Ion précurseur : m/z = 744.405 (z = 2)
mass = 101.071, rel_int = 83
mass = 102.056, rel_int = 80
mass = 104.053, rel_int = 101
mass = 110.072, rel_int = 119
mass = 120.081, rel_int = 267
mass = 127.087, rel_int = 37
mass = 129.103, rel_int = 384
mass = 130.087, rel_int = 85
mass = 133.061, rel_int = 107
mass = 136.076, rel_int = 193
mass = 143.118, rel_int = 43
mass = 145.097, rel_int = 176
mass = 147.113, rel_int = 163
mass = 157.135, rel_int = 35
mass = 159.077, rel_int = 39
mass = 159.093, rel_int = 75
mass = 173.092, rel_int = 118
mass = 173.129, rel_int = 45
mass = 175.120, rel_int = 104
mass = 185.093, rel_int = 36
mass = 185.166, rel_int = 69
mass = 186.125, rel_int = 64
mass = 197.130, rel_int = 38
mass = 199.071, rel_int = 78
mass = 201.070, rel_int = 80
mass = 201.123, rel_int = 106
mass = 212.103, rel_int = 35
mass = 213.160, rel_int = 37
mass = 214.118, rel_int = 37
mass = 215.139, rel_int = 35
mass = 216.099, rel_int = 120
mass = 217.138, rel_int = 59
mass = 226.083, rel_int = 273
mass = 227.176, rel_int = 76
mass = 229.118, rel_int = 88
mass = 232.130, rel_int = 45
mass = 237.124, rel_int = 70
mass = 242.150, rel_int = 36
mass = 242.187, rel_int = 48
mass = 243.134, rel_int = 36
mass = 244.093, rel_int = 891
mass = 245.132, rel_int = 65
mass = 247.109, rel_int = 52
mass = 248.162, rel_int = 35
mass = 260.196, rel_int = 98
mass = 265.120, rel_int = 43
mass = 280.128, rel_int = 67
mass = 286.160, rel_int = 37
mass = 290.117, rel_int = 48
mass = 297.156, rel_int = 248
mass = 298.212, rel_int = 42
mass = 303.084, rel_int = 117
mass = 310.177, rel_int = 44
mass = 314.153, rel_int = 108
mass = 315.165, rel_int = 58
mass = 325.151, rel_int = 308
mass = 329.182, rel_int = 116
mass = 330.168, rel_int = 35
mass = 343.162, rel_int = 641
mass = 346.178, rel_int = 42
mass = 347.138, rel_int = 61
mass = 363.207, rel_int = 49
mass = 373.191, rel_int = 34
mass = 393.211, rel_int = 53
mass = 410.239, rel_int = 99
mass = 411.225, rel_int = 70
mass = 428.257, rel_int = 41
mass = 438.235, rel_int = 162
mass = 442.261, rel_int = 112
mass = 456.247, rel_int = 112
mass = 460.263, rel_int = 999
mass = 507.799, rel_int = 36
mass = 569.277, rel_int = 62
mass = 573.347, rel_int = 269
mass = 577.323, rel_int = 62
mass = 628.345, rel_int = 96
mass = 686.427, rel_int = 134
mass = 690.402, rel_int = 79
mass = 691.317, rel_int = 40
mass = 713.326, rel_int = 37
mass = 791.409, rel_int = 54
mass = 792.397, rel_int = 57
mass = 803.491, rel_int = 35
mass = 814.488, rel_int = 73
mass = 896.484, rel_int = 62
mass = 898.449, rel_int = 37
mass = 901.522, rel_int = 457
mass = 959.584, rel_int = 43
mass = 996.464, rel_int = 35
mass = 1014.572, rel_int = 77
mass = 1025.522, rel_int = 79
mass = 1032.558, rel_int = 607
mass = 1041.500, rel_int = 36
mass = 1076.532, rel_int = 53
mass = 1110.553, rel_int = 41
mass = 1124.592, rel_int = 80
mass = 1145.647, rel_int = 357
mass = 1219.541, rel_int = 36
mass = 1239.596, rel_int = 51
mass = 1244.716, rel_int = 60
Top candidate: ENVIMSQILPCIK
Estimated probability: 0.99
Modifications: none; Bond coverage: 11 of 12; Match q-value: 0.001; Source protein: Serine/threonine-protein phosphatase 2A 65 kDa regulatory subunit A alpha isoform (PPP2R1A, P30153); Species: Homo sapiens; Precursor neutral mass: 1486.795 Da
Peak assignments:
mz,ion
460.263,y4
244.093,b2
343.162,b3
1032.558,y9
901.522,y8
129.103,y1-H2O
1145.647,y10
325.151,b3-H2O
226.083,b2-H2O
573.347,y5
147.113,y1
438.235,b4-H2O
686.427,y6
216.099,a2
329.182,internal SQI
442.261,y8-H2O++
456.247,b4
314.153,internal LPC
104.053,M immonium
260.196,y2
130.087,y1-NH3
101.071,Q immonium
102.056,a1
201.070,internal PC
227.176,internal IL
814.488,y7
185.166,internal VI-CO
245.132,internal IM
186.125,internal NV-CO
569.277,b5-H2O
347.138,internal MSQ
1244.716,y11
217.138,internal IM-CO
315.165,a3
363.207,y3
242.187,y2-H2O
346.178,y3-NH3
213.160,internal VI
214.118,internal NV
242.150,internal QI

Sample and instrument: Organism(s): Homo sapiens. Recorded for this sample: material: brain tissue; clinical group: idiopathic Parkinson's disease. Protein digestion was performed with trypsin. The mass spectrometer used was Q Exactive HF, with HCD as the fragmentation method.